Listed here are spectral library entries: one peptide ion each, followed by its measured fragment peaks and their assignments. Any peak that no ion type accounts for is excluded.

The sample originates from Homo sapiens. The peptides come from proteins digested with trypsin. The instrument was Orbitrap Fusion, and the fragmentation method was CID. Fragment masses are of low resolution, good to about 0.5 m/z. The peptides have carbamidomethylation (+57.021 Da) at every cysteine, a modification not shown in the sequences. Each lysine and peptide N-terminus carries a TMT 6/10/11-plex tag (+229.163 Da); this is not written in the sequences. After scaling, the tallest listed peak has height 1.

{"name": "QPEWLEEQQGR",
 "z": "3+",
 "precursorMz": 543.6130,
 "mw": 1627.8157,
 "peak_mz": [175.03, 232.17, 309.33, 343.16, 358.26, 360.13, 373.76, 430.48, 442.32, 488.23, 489.25, 506.92, 523.07, 571.32, 584.43, 617.25, 618.23, 635.61, 636.44, 699.48, 727.88, 746.34, 747.23, 770.40, 771.38, 859.52, 883.48, 884.40],
 "rel_int": [0.10, 0.39, 0.16, 0.13, 0.24, 0.40, 0.17, 0.23, 1.00, 0.34, 0.15, 0.70, 0.42, 0.42, 0.42, 0.56, 0.22, 0.10, 0.16, 0.36, 0.23, 0.82, 0.23, 0.68, 0.29, 0.11, 0.49, 0.16],
 "ann": ["y(1)", "y(2)", "y(5)^2+", "y(3)-NH3", "b(1)", "y(3)", "y(6)^2+", "y(7)^2+", "b(5)^2+", "y(4)", "y(4) 13C", "b(6)^2+", "y(8)^2+", "b(7)^2+", "b(3)", "y(5)", "y(5) 13C", "b(8)^2+", "y(10)^2+", "b(9)^2+", "b(10)^2+", "y(6)", "y(6) 13C", "b(4)", "b(4) 13C", "y(7)", "b(5)", "b(5) 13C"]}
Confidence: 99%

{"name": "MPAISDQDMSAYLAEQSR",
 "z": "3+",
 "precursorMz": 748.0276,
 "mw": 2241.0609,
 "peak_mz": [390.27, 519.26, 520.39, 590.22, 591.15, 609.76, 642.47, 644.42, 653.42, 679.86, 703.41, 704.44, 729.48, 770.48, 826.79, 862.53, 866.49, 867.31, 927.01, 937.57, 1024.55, 1034.51, 1376.78],
 "rel_int": [0.34, 1.00, 0.17, 0.73, 0.24, 0.36, 0.22, 0.36, 0.30, 0.98, 0.62, 0.23, 0.23, 0.88, 0.47, 0.84, 0.50, 0.17, 0.18, 0.17, 0.13, 0.46, 0.15],
 "ann": ["y(3)", "y(4)", "y(4) 13C", "y(5)", "y(5) 13C", "b(9)^2+", "b(4)", "b(10)-H2O^2+", "b(10)^2+", "b(11)-H2O^2+", "y(6)", "y(6) 13C", "b(5)", "b(12)^2+", "b(13)^2+", "b(14)^2+", "y(7)", "y(7) 13C", "b(15)^2+", "y(8)", "y(9)", "b(17)^2+", "b(11)"]}
Confidence: 99%

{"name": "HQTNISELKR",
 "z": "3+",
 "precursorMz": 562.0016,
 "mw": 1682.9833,
 "peak_mz": [175.04, 323.40, 355.86, 367.21, 412.37, 455.75, 487.85, 495.33, 532.36, 556.29, 595.54, 628.45, 659.59, 710.40, 755.59, 844.45, 861.55, 1039.57],
 "rel_int": [0.08, 0.39, 0.35, 0.29, 0.21, 0.09, 0.12, 0.14, 0.09, 0.99, 0.20, 0.11, 0.87, 0.25, 1.00, 0.22, 0.07, 0.08],
 "ann": ["y(1)", "y(3)^2+", "b(4)^2+", "b(1)", "b(5)^2+", "b(6)^2+", "y(6)^2+", "b(2)", "y(2)", "p-H2O^3+", "y(8)^2+", "y(3)-NH3", "y(9)^2+", "b(4)", "b(9)^2+", "y(5)-NH3", "y(5)", "b(7)"]}
Confidence: 99%